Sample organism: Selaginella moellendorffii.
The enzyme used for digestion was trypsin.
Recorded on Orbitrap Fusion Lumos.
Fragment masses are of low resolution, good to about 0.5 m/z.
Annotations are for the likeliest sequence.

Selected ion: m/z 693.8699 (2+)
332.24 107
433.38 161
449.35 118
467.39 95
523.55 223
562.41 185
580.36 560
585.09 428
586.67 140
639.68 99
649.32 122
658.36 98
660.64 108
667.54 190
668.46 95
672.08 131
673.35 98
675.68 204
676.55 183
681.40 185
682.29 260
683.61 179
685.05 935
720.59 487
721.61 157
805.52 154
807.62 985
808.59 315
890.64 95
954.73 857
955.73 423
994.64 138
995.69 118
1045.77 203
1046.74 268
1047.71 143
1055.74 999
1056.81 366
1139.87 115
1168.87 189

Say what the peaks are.
332.24 = b_3+, 433.38 = b_4+, 562.41 = b_5-H2O+, 580.36 = b_5+, 585.09 = y_10++, 667.54 = b_6+, 668.46 = b_6+ M+1, 685.05 = parent-H2O++, 720.59 = y_6+, 721.61 = y_6+ M+1, 807.62 = y_7+, 808.59 = y_7+ M+1, 954.73 = y_8+, 955.73 = y_8+ M+1, 1055.74 = y_9+, 1056.81 = y_9+ M+1, 1139.87 = b_10+, 1168.87 = y_10+

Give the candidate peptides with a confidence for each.
1) FAITFSPEFVTK	near certain

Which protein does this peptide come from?
CHCH domain-containing protein (SELMODRAFT_411818, D8RJ47), residues 7 to 18 (other genes whose proteins hold it: 1).

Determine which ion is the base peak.
Ion: y_9+. m/z: 1055.74. Corresponds to the last 9 residues (TFSPEFVTK), charge 1+.

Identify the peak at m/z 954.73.
You are looking at y_8+ at m/z 954.73, which corresponds to the last 8 residues (FSPEFVTK), charge 1+.